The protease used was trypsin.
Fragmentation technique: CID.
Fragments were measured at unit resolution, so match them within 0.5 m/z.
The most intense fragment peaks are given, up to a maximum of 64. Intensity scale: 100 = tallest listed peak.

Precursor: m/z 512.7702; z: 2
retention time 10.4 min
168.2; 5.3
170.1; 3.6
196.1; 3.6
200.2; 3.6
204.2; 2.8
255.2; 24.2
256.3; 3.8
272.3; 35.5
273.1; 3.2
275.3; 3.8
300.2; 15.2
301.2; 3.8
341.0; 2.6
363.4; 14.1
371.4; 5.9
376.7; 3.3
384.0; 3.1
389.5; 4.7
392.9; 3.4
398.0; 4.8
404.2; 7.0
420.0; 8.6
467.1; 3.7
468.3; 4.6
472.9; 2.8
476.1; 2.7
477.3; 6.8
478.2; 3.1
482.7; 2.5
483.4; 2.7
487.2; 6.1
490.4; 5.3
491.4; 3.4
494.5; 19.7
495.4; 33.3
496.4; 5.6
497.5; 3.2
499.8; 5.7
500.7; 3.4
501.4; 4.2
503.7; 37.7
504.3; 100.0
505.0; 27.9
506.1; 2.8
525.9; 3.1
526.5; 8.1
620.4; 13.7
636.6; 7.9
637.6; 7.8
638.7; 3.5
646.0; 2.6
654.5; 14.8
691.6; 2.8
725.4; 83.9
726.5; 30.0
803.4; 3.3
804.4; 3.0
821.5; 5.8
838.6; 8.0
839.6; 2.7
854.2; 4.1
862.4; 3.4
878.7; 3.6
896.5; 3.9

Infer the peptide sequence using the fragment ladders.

Since the precursor at m/z 512.7702 has charge 2+, its neutral mass is 1023.526 Da.

Start at 19.018 (water plus a proton) and follow the y series from the C-terminus:
y2 204.2: +185.2 = a gap that fits A + N, or G + K/Q (order open)
y3 275.3: +71.1 = A
y4 389.5: +114.2 = N
y5 526.5: +137.0 = H
y6 654.5: +128.0 = K/Q
y7 725.4: +70.9 = A
y8 838.6: +113.2 = L/I
Between the last y ion and the whole peptide (MH+): 185.9 = W

b series, N-terminal end first, starting from the mass of a proton (1.007):
b2 300.2: +299.2 = a gap that fits L/I + W (order open)
b3 371.4: +71.2 = A
b? 878.7: +507.3 = a gap (residues unknown)
Step from the last b ion to MH+ less water: 127.8 = K/Q

Joining the ladders at b 878.7 and y 204.2: 57.4 = G

Answer: the peptide is WLAQHNAGK, with calculated mass 1023.525 Da. Telling L from I or K from Q takes more than these masses.

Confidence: 0.99
Fragment matches: 204.2 = y(2), 272.3 = a(2), 275.3 = y(3), 300.2 = b(2), 363.4 = y(7)^2, 371.4 = b(3), 389.5 = y(4), 420.0 = y(8)^2, 503.7 = parent-H2O^2, 526.5 = y(5), 654.5 = y(6), 725.4 = y(7), 726.5 = y(7) iso1, 838.6 = y(8), 839.6 = y(8) iso1, 878.7 = b(8)